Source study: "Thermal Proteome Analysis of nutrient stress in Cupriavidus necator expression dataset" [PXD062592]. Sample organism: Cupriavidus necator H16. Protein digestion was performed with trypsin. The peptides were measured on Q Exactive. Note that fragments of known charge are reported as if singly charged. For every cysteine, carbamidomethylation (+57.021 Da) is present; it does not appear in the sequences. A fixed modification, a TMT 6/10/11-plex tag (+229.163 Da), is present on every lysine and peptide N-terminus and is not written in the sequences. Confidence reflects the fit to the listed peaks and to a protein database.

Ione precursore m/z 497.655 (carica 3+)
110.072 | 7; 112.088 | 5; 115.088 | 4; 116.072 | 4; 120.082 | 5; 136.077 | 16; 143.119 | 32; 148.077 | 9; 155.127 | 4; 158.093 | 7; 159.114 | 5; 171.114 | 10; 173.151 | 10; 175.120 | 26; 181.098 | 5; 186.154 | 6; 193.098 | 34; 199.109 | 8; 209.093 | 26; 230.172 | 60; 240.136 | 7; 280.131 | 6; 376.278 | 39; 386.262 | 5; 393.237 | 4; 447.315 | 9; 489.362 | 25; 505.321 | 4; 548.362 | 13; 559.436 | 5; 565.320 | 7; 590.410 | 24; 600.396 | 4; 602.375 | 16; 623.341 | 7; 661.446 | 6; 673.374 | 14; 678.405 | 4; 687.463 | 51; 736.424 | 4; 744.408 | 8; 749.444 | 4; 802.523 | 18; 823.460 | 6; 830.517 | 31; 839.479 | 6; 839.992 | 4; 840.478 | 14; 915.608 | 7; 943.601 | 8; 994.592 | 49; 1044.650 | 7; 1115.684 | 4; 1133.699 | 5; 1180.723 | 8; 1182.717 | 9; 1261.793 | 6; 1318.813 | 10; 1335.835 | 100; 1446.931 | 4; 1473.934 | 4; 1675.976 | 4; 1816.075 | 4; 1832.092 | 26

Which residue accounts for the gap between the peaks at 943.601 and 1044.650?
Spacing 101.049 -> threonine (T), residue mass 101.048.

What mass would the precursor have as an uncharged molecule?
Result 1489.943 Da; calc: (m/z − 1.00728) × 3.

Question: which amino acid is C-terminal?
The residue is lysine (K).

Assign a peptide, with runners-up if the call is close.
1) KNEITAK (prob. 0.95)

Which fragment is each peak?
[(230.172, "cleaved tag"), (376.278, "y1"), (447.315, "y2"), (548.362, "y3"), (559.436, "a1"), (661.446, "y4"), (802.523, "a3"), (830.517, "b3"), (915.608, "a4"), (943.601, "b4"), (1044.650, "b5"), (1115.684, "b6")]

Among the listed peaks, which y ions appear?
y1, y2, y3 and y4.

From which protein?
Hypothetical lipoprotein (H16_B2304, Q0JYT8), residues 64 to 70.